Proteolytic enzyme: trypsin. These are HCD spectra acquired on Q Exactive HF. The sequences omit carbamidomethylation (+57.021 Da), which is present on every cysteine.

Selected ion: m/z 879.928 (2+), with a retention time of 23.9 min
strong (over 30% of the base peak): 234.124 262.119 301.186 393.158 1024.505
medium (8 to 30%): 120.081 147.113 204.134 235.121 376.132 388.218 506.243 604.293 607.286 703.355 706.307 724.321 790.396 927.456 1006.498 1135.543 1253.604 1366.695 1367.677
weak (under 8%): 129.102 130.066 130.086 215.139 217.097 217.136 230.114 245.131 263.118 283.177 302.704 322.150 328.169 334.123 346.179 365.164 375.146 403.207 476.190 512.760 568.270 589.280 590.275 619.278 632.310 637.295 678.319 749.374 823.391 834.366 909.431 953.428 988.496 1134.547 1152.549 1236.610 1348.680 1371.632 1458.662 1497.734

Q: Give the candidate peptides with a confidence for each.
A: NFMLTQPHSVSESPGK, secure

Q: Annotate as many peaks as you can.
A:
m/z 120.081: immonium F
m/z 129.102: y1-H2O
m/z 130.086: y1-NH3
m/z 147.113: y1
m/z 204.134: y2
m/z 215.139: internal LT
m/z 217.136: internal ML-CO
m/z 230.114: internal TQ
m/z 234.124: a2
m/z 235.121: internal PH
m/z 245.131: internal ML
m/z 262.119: b2
m/z 283.177: y3-H2O
m/z 301.186: y3
m/z 322.150: internal PHS
m/z 328.169: internal MLT-H2O
m/z 346.179: internal MLT
m/z 365.164: a3
m/z 375.146: b3-H2O
m/z 376.132: b3-NH3
m/z 388.218: y4
m/z 393.158: b3
m/z 506.243: b4
m/z 512.760: y10++
m/z 568.270: y11-NH3++
m/z 589.280: b5-H2O
m/z 604.293: y6
m/z 607.286: b5
m/z 637.295: internal PHSVSE
m/z 703.355: y7
m/z 749.374: y14++
m/z 790.396: y8
m/z 909.431: y9-H2O
m/z 927.456: y9
m/z 1006.498: y10-H2O
m/z 1024.505: y10
m/z 1134.547: y11-H2O
m/z 1135.543: y11-NH3
m/z 1253.604: y12
m/z 1348.680: y13-H2O
m/z 1366.695: y13
m/z 1371.632: b12
m/z 1458.662: b13
m/z 1497.734: y14